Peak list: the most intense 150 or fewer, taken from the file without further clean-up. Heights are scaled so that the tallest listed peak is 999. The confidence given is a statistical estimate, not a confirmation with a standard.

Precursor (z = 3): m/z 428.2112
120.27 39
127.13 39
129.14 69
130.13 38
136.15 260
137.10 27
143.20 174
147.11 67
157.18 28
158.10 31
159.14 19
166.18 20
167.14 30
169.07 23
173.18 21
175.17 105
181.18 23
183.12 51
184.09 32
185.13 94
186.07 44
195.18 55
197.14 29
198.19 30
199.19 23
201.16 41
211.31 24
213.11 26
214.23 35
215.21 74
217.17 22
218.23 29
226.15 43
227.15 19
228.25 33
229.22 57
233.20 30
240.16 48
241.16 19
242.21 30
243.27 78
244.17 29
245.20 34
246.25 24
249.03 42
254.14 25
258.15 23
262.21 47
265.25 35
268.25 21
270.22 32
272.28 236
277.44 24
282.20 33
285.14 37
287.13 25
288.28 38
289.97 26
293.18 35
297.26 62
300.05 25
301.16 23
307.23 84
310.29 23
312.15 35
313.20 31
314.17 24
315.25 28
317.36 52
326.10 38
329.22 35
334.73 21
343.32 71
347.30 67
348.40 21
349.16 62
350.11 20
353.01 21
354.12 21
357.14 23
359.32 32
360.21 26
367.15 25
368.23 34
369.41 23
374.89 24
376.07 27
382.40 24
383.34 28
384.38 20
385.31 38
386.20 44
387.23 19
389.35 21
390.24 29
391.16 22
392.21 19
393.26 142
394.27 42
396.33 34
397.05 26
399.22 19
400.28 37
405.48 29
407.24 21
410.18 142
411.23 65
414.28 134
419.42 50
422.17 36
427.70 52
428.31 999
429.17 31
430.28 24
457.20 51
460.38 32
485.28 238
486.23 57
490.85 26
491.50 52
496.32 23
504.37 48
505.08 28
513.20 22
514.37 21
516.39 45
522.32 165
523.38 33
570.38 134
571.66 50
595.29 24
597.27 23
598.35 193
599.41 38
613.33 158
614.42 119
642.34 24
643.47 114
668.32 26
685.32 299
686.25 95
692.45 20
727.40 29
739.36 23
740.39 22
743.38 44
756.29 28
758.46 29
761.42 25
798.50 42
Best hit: RQEAIYEMSR
ID confidence: 99%
Mods: none
Formula: C53H87N17O18S
Error: -1.4 ppm
Matched intensity: 28%
Bond coverage: 8 of 9
Protein: Neuroepithelial cell-transforming gene 1 protein (NET1, Q7Z628)
Residues: 175-184
Order not fixed by the main ion series: R1-Q2
Peak assignments:
175.17 y(1)
262.21 y(2)
393.26 y(3)
522.32 y(4)
685.32 y(5)
343.32 y(5)^2
798.50 y(6)
285.14 b(2)
143.20 b(2)^2
414.28 b(3)
485.28 b(4)
598.35 b(5)
761.42 b(6)
157.18 y(1)-18
129.14 a(1)
136.15 Y immonium
394.27 y(3)+i
486.23 b(4)+i
523.38 y(4)+i
599.41 b(5)+i
686.25 y(5)+i

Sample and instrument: Species in the dataset: Homo sapiens and Human coronavirus OC43. Recorded for this sample: strain: HEK293; material: cells. Protein cleavage by trypsin. The measurements used Orbitrap Fusion Lumos as the mass spectrometer and HCD for fragmentation. Fragment masses are of low resolution, good to about 0.5 m/z.